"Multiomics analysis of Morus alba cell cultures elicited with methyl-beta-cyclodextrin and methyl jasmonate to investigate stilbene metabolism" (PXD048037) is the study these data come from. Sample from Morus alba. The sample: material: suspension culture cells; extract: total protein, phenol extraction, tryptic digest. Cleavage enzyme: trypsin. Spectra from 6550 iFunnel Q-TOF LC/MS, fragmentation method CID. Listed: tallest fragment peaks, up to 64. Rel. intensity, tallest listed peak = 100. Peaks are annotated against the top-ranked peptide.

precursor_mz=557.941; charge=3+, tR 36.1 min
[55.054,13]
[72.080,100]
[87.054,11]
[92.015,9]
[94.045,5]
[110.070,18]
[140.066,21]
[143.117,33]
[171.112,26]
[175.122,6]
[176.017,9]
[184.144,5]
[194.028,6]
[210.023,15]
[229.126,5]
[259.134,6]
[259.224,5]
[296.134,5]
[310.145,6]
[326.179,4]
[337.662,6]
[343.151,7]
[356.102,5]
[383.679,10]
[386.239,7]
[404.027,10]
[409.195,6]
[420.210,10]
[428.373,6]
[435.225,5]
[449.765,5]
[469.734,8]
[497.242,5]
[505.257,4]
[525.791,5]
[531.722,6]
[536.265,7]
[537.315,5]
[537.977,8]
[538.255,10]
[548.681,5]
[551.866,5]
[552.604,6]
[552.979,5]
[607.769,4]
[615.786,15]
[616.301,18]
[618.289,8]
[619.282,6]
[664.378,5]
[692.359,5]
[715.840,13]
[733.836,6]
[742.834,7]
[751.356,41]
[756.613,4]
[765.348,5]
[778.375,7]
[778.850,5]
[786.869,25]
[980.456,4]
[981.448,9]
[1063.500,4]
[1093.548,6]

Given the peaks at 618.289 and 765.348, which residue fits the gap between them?
The residue mass of phenylalanine (F) is 147.068, which matches the gap of 147.059.

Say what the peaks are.
mz,ion
72.08,immonium V
110.07,immonium H
143.12,a2
171.11,b2
175.12,y1
229.13,y2-NH3
538.26,y9-H2O^2+
615.79,y10^2+
618.29,y5
664.38,a7
692.36,b7
715.84,y12^2+
742.83,y13-NH3^2+
751.36,y13^2+
765.35,y6
778.38,y14-NH3^2+
786.87,y14^2+
980.46,y8
1093.55,y9

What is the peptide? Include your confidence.
- VAAAEHISQFNEEAR, almost certain

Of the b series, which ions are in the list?
b2 and b7.